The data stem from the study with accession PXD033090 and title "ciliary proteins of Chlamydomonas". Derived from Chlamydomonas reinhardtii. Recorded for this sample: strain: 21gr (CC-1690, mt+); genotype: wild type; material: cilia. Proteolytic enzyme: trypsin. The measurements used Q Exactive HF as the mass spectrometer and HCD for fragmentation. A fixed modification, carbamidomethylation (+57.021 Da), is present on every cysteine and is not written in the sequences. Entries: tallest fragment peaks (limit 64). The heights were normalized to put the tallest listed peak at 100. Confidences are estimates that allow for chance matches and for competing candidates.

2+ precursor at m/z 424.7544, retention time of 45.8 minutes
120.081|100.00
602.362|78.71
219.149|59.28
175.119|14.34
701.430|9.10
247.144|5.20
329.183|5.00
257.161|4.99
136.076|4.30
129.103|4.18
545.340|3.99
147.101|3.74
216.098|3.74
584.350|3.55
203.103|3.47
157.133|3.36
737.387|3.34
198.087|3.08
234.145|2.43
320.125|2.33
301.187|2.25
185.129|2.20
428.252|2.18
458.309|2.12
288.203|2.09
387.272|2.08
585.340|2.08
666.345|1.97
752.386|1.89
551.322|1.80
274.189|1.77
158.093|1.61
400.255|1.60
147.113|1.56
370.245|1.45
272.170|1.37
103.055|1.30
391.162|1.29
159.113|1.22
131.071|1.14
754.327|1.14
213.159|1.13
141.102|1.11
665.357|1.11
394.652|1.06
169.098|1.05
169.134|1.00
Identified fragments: 175.119: y1 | 274.189: y2 | 387.272: y3 | 458.309: y4 | 545.340: y5 | 602.362: y6 | 701.430: y7 | 247.144: b2 | 158.093: y1-NH3 | 257.161: y2-NH3 | 370.245: y3-NH3 | 584.350: y6-H2O | 585.340: y6-NH3 | 219.149: a2 | 157.133: internal AL-CO | 185.129: internal AL | 198.087: internal GSA-H2O | 213.159: internal LV | 216.098: internal GSA | 329.183: internal GSAL | 120.081: imm(F)
Putative peptide: FVGSALVR (near certain, 99%)
Precursor mass error: +3.1 ppm | Explained intensity: 86% | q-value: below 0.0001 | Protein match: Dynein-1-beta heavy chain, flagellar inner arm I1 complex (DHC10, Q9MBF8) | Position in protein: 2481-2488